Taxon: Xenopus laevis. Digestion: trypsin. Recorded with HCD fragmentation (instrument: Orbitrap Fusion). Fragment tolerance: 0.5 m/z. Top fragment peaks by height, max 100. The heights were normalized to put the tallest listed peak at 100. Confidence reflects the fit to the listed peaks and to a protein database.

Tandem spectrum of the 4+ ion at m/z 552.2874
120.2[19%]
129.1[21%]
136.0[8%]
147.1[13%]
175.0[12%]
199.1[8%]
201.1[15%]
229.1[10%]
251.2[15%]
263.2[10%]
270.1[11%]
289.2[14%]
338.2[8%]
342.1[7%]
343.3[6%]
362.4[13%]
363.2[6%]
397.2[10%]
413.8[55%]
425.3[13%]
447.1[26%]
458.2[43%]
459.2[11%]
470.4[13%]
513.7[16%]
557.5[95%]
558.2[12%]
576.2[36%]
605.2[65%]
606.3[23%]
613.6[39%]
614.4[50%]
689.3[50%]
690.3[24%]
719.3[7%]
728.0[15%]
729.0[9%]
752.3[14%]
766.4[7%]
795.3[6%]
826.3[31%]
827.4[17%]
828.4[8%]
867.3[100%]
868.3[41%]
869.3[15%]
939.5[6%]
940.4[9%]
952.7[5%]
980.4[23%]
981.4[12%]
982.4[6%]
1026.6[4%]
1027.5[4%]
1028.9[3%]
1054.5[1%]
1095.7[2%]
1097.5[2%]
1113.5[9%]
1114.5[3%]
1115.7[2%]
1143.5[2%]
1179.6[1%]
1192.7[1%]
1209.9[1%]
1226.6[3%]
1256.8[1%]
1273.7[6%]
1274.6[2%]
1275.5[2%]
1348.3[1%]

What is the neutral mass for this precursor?
(m/z − 1.00728) × 4 = 2205.120 Da.

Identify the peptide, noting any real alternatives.
VRSDFFDLLSSLHLEGQSR (very high, 99%)

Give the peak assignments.
| m/z | ion |
|---|---|
| 175.0 | y1 |
| 447.1 | y4 |
| 576.2 | y5 |
| 689.3 | y6 |
| 826.3 | y7 |
| 413.8 | y7(2+) |
| 939.5 | y8 |
| 470.4 | y8(2+) |
| 1026.6 | y9 |
| 513.7 | y9(2+) |
| 1113.5 | y10 |
| 557.5 | y10(2+) |
| 1226.6 | y11 |
| 613.6 | y11(2+) |
| 728.0 | y13(2+) |
| 129.1 | b2(2+) |
| 458.2 | b4 |
| 605.2 | b5 |
| 752.3 | b6 |
| 867.3 | b7 |
| 980.4 | b8 |
| 120.2 | Imm-F |
| 459.2 | b4+i |
| 606.3 | b5+i |
| 690.3 | y6+i |
| 827.4 | y7+i |
| 868.3 | b7+i |
| 981.4 | b8+i |
| 1114.5 | y10+i |

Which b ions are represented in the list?
b2, b4, b5, b6, b7 and b8.

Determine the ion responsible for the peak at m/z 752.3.
The signal at m/z 752.3 corresponds to b6, namely the first 6 residues (VRSDFF), charge 1+.

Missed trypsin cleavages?
It contains 1, located after R2.

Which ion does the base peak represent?
Ion: b7. m/z: 867.3. Corresponds to the first 7 residues (VRSDFFD), charge 1+.